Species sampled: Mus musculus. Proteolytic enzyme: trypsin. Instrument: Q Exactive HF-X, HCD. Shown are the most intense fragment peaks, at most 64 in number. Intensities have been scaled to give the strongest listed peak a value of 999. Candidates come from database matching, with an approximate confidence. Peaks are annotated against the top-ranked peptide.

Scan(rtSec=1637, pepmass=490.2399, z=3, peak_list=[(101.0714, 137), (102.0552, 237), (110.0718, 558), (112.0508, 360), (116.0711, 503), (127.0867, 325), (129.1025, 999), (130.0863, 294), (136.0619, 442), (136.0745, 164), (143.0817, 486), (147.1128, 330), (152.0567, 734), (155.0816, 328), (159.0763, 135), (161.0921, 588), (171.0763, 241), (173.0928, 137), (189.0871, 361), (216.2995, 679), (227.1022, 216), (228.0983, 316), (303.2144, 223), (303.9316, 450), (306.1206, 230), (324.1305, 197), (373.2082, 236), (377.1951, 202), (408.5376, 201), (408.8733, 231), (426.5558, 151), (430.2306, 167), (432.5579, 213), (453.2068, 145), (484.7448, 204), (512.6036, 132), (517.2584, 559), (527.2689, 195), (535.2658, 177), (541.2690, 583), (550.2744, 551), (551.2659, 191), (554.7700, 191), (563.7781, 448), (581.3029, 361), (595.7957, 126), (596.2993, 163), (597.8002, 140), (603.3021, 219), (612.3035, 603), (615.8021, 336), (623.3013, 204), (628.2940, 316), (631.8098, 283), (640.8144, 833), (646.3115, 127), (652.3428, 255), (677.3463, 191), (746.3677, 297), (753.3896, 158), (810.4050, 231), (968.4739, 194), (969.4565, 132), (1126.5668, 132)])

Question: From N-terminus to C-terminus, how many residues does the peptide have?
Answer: Its length is 15 residues.

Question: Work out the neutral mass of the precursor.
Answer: It comes to 1467.698 Da, via (m/z − 1.00728) × 3.

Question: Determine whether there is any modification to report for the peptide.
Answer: The answer is no.

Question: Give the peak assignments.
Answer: {"y1-18": 129.1025, "y13(2+)": 640.8144, "y12(2+)": 612.3035, "a2": 161.0921, "y11(2+)": 563.7781, "y4": 581.3029, "b2": 189.0871, "y1": 147.1128, "b3-18": 228.0983, "y1-17": 130.0863, "y13-18(2+)": 631.8098, "y5": 652.3428, "b2-18": 171.0763, "y7": 810.4050, "y12(3+) isotope": 408.8733, "y2": 303.2144, "y12-18(2+)": 603.3021, "y9(2+)": 484.7448, "y6(2+)": 377.1951, "y12(3+)": 408.5376, "y9": 968.4739, "y11-18(2+)": 554.7700, "y10(2+)": 535.2658, "immonium Y": 136.0745, "y6": 753.3896}

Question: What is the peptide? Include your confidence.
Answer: STGPGTGTGTAYDRK, near certain
Apparently also in the isolation window: EGHVAQSRPHITQSGPEK [z=4] - b3 324.1305, y3 373.2082, y4 430.2306, y5 517.2584, y7 746.3677